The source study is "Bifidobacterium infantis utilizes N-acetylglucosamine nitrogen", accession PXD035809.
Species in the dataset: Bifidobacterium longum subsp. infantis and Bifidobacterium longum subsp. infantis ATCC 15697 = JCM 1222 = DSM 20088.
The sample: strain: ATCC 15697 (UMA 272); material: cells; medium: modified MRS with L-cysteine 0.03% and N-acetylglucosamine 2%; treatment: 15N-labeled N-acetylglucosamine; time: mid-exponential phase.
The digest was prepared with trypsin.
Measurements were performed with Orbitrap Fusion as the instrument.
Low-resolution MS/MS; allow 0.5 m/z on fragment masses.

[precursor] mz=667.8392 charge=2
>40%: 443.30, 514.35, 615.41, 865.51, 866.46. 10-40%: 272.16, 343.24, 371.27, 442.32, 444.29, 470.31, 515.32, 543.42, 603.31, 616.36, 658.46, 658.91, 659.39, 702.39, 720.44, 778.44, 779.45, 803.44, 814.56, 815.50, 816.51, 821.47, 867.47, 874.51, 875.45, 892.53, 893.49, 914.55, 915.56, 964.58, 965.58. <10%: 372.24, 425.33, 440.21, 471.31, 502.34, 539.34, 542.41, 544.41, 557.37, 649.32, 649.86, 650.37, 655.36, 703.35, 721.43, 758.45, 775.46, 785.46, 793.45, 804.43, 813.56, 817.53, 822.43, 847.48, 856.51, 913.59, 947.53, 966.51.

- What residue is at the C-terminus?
  That is arginine (R).

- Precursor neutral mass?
  The expression (m/z − 1.00728) × 2 evaluates to 1333.664 Da.

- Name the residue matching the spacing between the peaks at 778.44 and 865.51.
  The gap equals 87.07 and corresponds to serine (S), which has a residue mass of 87.03.

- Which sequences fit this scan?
  VGDVVSYTAPNGR
Chance of being right: 99%
Also possible: nothing close

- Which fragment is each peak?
  m/z 865.51: y8+
m/z 443.30: y4+
m/z 866.46: y8+ isotope
m/z 615.41: y6+
m/z 514.35: y5+
m/z 964.58: y9+
m/z 470.31: b5+
m/z 778.44: y7+
m/z 892.53: b9+
m/z 965.58: y9+ isotope
m/z 874.51: b9-H2O+
m/z 444.29: y4+ isotope
m/z 616.36: y6+ isotope
m/z 371.27: b4+
m/z 720.44: b7+
m/z 515.32: y5+ isotope
m/z 779.45: y7+ isotope
m/z 821.47: b8+
m/z 875.45: b9-H2O+ isotope
m/z 803.44: b8-H2O+
m/z 658.91: parent-H2O++
m/z 893.49: b9+ isotope
m/z 272.16: b3+
m/z 343.24: a4+
m/z 702.39: b7-H2O+
m/z 442.32: a5+
m/z 471.31: b5+ isotope
m/z 721.43: b7+ isotope
m/z 557.37: b6+
m/z 804.43: b8-H2O+ isotope
m/z 847.48: y8-H2O+
m/z 539.34: b6-H2O+
m/z 425.33: y4-H2O+
m/z 822.43: b8+ isotope
m/z 703.35: b7-H2O+ isotope
m/z 372.24: b4+ isotope
m/z 793.45: a8+
m/z 947.53: y9-NH3+

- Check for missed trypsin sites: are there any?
  Zero missed sites.

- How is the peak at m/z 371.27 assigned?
  Assignment for m/z 371.27: b4+, i.e. the first 4 residues (VGDV), charge 1+.